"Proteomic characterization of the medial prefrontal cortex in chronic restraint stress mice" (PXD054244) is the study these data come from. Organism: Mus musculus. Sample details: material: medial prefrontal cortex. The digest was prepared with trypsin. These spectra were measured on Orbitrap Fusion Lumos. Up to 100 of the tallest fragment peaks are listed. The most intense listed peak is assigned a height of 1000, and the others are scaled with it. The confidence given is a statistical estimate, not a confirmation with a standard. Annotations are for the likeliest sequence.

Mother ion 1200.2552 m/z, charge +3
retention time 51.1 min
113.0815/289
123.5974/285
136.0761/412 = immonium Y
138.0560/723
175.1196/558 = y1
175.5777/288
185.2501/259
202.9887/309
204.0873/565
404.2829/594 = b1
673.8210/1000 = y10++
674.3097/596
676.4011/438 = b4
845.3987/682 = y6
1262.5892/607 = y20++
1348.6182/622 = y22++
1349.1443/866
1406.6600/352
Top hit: [+304.2071]-VSQGLNGDLYFSNVLPEDTREDYIC[+57.0215]YAR
ID confidence: 0.90
Alternatives: -
Modifications: a TMTpro tag on the N-terminus and carbamidomethylation on C25; Formula: C152[13C]7H241N39[15N]2O52S; Monoisotopic mass: 3597.7371 Da; Precursor error: +1.9 ppm; Intensity explained: 52%; Bond coverage: 7 of 27; From protein: Neuronal cell adhesion molecule (Nrcam, Q810U4); Precursor neutral mass: 3597.744 Da; Residues the ladder does not order: S2-G4, L5-N6, G7-D8, L9-D18, T19-D22, Y23-A27